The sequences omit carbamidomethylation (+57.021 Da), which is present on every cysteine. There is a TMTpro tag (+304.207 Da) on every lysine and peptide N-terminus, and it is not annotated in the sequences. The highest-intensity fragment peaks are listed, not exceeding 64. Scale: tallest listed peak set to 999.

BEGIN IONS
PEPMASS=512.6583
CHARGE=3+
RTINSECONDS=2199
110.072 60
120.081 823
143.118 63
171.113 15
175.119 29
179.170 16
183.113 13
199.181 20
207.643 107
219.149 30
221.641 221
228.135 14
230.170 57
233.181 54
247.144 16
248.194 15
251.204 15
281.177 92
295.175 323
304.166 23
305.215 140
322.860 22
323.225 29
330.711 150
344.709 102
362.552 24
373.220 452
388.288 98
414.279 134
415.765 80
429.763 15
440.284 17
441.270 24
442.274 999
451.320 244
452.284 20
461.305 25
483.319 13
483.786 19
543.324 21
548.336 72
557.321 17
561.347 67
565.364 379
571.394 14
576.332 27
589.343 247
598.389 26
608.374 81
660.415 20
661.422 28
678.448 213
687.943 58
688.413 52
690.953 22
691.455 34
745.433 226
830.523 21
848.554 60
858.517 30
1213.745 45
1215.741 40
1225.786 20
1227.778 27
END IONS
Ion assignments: y1 451.320; y2 565.364; y3 678.448; y5 848.554; b1 442.274; b1^2 221.641; b2 589.343; b2^2 295.175; b3 688.413; b3^2 344.709; b4 745.433; b4^2 373.220; b5 858.517; b5^2 429.763; b7^2 543.324; y2-NH3 548.336; y3-NH3 661.422; a1 414.279; a2 561.347; a3 660.415; a5 830.523; internal GI-CO 143.118; internal GI 171.113; internal FV-CO 219.149; internal LN 228.135; internal FV 247.144; internal FVG 304.166; Imm-H 110.072; Imm-F 120.081; intact tag 305.215
Top hit: HFVGILNK
Match probability: 99%
Chemical formula: C60[13C]14H120N14[15N]4O16
Cleavages seen: 7 of 7
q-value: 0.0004
From protein: DNA-directed RNA polymerase I subunit RPA49 (POLR1E, Q9GZS1)
Protein positions: 87-94
Protein's organism: Homo sapiens
Measured neutral mass: 1534.953 Da

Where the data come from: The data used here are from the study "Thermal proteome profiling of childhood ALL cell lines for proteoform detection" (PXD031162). The sample was prepared from Homo sapiens. Recorded for this sample: material: cells; health: childhood B cell precursor acute lymphoblastic leukemia; extract: soluble protein after heat treatment; fraction: 56. The protein sample was treated with trypsin for digestion. MS instrument: Q Exactive HF | fragmentation: HCD.